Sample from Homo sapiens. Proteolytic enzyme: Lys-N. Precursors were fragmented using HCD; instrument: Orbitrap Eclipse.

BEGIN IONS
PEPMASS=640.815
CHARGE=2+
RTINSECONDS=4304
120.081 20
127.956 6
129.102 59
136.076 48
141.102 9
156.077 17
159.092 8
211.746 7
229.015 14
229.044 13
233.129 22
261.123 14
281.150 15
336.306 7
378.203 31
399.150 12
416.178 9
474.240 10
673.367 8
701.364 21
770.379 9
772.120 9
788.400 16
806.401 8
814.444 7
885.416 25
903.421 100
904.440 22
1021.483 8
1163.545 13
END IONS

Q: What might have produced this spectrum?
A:
1. KMDVGGLSDPYV, 0.99

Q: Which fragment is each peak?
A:
903.421 → b9
136.076 → Imm-Y
378.203 → y3
885.416 → b9-H2O
233.129 → int(PY-CO)
701.364 → b7
788.400 → b8
281.150 → y2
261.123 → int(PY)
1163.545 → b11
474.240 → b4
770.379 → b8-H2O
1021.483 → y10
673.367 → a7

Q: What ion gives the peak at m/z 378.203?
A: At m/z 378.203: y3, corresponding to the last 3 residues (PYV), charge 1+.

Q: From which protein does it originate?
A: Synaptotagmin-5 (SYT5, O00445), residues 268 to 279; the same sequence is also encoded elsewhere (other genes: 2).

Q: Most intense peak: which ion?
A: m/z 903.421 is labelled b9, which refers to the first 9 residues (KMDVGGLSD), charge 1+.